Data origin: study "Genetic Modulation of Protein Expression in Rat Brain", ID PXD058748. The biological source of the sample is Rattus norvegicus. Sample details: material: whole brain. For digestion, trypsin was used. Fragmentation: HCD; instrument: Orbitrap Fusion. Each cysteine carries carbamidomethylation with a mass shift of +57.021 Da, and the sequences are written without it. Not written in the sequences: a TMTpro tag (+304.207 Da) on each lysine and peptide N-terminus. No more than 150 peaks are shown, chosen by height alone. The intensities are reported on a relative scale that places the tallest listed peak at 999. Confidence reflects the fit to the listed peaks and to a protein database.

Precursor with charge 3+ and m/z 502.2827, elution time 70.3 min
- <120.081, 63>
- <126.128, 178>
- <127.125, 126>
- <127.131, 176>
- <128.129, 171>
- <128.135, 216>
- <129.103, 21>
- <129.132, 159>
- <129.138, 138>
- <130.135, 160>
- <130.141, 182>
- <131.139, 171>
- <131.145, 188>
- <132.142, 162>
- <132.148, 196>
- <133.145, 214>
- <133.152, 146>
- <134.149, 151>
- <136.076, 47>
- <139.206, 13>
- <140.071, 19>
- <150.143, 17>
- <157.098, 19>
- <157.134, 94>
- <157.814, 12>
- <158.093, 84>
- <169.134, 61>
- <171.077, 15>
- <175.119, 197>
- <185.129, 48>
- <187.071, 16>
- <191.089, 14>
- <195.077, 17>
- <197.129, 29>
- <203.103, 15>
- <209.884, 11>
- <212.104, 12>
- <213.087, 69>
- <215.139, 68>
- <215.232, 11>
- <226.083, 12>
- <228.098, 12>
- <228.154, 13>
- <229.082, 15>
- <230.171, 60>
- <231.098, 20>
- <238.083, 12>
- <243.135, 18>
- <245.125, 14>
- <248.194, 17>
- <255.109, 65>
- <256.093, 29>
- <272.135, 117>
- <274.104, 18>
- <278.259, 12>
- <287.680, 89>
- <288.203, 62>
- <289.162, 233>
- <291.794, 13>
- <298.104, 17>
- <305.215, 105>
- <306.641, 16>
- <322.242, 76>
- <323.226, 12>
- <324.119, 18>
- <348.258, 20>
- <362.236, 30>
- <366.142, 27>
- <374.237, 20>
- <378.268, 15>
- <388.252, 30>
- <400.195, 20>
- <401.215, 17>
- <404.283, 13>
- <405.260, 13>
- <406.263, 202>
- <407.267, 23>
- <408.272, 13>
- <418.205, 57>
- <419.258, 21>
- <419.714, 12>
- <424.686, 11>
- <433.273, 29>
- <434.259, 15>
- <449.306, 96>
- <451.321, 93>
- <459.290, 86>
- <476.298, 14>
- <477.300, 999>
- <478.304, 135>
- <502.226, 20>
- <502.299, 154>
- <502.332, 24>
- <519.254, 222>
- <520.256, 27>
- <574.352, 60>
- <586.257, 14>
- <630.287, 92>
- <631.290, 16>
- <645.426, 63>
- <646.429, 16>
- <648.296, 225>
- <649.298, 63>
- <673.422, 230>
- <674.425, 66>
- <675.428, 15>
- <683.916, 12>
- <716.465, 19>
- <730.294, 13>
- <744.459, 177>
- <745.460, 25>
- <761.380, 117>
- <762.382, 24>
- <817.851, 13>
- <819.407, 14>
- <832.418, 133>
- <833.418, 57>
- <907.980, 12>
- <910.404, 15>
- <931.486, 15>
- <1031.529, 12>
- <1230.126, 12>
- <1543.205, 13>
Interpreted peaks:
| m/z | ion |
|---|---|
| 175.119 | y1 |
| 289.162 | y2 |
| 418.205 | y3 |
| 519.254 | y4 |
| 648.296 | y5 |
| 761.380 | y6 |
| 832.418 | y7 |
| 931.486 | y8 |
| 406.263 | b1 |
| 477.300 | b2 |
| 574.352 | b3 |
| 673.422 | b4 |
| 744.459 | b5 |
| 158.093 | y1-17 |
| 272.135 | y2-17 |
| 400.195 | y3-18 |
| 630.287 | y5-18 |
| 459.290 | b2-18 |
| 378.268 | a1 |
| 449.306 | a2 |
| 645.426 | a4 |
| 716.465 | a5 |
| 157.134 | internal AL-28 |
| 169.134 | internal PV-28 |
| 185.129 | internal AL |
| 197.129 | internal PV |
| 203.103 | internal ET-28 |
| 213.087 | internal ET-18 |
| 215.139 | internal LE-28 |
| 231.098 | internal ET |
| 243.135 | internal LE |
| 305.215 | intact tag |
| 126.128 | tag reporter |
| 127.125 | tag reporter |
| 127.131 | tag reporter |
| 128.129 | tag reporter |
| 128.135 | tag reporter |
| 129.132 | tag reporter |
| 129.138 | tag reporter |
| 130.135 | tag reporter |
| 130.141 | tag reporter |
| 131.139 | tag reporter |
| 131.145 | tag reporter |
| 132.142 | tag reporter |
| 132.148 | tag reporter |
| 133.145 | tag reporter |
| 133.152 | tag reporter |
| 134.149 | tag reporter |
| 407.267 | b1 13C |
| 408.272 | b1 13C2 |
| 478.304 | b2 13C |
| 520.256 | y4 13C |
| 631.290 | y5-18 13C |
| 646.429 | a4 13C |
| 649.298 | y5 13C |
| 674.425 | b4 13C |
| 675.428 | b4 13C2 |
| 745.460 | b5 13C |
| 762.382 | y6 13C |
| 833.418 | y7 13C |
Candidates:
1. TAPVALETENR (prob. 0.99)
Chemical formula: C58[13C]7H110N16[15N]2O22 | Species: Rattus norvegicus